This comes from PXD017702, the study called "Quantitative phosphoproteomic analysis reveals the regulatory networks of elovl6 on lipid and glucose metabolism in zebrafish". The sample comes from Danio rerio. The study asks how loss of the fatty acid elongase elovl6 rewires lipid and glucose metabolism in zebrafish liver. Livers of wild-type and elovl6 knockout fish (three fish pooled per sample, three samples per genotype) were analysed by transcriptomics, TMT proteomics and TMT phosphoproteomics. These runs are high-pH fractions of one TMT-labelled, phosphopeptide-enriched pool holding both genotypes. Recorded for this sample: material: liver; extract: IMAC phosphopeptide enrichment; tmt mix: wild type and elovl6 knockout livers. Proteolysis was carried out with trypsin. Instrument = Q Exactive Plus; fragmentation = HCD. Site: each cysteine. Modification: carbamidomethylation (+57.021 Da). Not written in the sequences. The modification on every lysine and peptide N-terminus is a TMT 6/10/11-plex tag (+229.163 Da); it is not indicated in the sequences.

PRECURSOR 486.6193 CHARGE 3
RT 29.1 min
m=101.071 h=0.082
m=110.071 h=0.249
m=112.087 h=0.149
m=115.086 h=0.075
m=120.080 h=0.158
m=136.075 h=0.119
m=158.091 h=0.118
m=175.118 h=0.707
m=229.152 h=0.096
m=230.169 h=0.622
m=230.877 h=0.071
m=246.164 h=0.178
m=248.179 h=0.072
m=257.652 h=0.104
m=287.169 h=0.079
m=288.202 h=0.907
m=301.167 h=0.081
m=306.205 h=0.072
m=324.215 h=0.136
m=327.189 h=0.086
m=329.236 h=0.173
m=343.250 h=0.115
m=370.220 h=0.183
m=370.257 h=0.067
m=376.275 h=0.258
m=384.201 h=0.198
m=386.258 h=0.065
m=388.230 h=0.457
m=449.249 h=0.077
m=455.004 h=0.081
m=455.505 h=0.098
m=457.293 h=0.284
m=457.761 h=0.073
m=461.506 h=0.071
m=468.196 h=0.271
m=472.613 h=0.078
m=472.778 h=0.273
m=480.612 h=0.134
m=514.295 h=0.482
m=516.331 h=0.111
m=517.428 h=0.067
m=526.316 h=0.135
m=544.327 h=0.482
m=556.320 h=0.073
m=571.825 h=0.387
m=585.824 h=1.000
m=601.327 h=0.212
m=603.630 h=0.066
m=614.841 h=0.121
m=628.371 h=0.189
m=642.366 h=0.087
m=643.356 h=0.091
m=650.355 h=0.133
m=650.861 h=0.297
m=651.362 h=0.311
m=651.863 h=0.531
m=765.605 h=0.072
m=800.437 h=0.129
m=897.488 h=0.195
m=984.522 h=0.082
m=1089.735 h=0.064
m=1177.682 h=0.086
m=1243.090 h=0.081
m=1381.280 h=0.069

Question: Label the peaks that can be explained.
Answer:
* 101.071 = Q immonium
* 112.087 = R-NH3 immonium
* 120.080 = F immonium
* 158.091 = y1-NH3+
* 175.118 = y1+
* 230.169 = whole tag
* 257.652 = y4++
* 288.202 = y2+
* 327.189 = y5-NH3++
* 329.236 = b1+
* 449.249 = y7-NH3++
* 457.293 = b2+
* 457.761 = y7++
* 472.778 = b6++
* 480.612 = precursor-H2O+++
* 514.295 = y4+
* 516.331 = a3+
* 526.316 = b3-H2O+
* 544.327 = b3+
* 585.824 = b8++
* 642.366 = b9++
* 800.437 = y6-NH3+
* 897.488 = y7-NH3+
* 984.522 = y8-NH3+

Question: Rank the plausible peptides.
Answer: VQSPFRPELR 99%